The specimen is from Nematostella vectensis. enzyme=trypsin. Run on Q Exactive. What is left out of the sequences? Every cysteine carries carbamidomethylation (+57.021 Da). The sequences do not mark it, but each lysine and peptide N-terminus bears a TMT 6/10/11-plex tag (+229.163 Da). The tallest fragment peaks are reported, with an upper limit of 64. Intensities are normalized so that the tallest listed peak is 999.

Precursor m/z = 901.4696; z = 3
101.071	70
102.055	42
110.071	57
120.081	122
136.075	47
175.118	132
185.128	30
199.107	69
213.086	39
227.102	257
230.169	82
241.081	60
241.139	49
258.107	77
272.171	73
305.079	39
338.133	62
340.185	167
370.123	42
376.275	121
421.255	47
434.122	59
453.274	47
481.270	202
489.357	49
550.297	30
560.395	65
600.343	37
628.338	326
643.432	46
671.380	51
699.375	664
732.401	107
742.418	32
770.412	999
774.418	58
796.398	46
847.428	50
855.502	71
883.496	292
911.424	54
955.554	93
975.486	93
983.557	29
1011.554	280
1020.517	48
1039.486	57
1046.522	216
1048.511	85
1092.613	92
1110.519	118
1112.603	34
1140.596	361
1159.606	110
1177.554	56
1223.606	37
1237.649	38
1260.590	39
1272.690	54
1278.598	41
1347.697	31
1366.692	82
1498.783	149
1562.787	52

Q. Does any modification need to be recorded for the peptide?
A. Yes. To report: oxidation on M18.

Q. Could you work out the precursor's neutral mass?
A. Mass (neutral) 2701.387 Da, computed as (m/z − 1.00728) × 3.

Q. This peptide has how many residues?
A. It has 22 residues.

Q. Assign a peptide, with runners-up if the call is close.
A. GGHFAALQEPELLAQDVM(+15.99)EFVR 0.99

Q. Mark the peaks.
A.
- Q immonium, 101.07
- E immonium, 102.06
- H immonium, 110.07
- F immonium, 120.08
- y1, 175.12
- internal-AL, 185.13
- internal-EP-CO, 199.11
- internal-EP, 227.10
- intact tag, 230.17
- b3^2, 241.14
- internal-QE, 258.11
- internal-PEL, 340.19
- y3, 421.26
- a3, 453.27
- b3, 481.27
- y4, 550.30
- a4, 600.34
- b4, 628.34
- a5, 671.38
- b5, 699.38
- y6-CH4SO, 732.40
- a6, 742.42
- b6, 770.41
- y6, 796.40
- y7-CH4SO, 847.43
- a7, 855.50
- b7, 883.50
- y7, 911.42
- y8-CH4SO, 975.49
- a8, 983.56
- b8, 1011.55
- y8, 1039.49
- y9-CH4SO, 1046.52
- y9, 1110.52
- a9, 1112.60
- b9, 1140.60
- y10-CH4SO, 1159.61
- y10, 1223.61
- b10, 1237.65
- y11-CH4SO, 1272.69
- b11, 1366.69
- y13-CH4SO, 1498.78
- y13, 1562.79

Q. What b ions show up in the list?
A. b3, b4, b5, b6, b7, b8, b9, b10 and b11.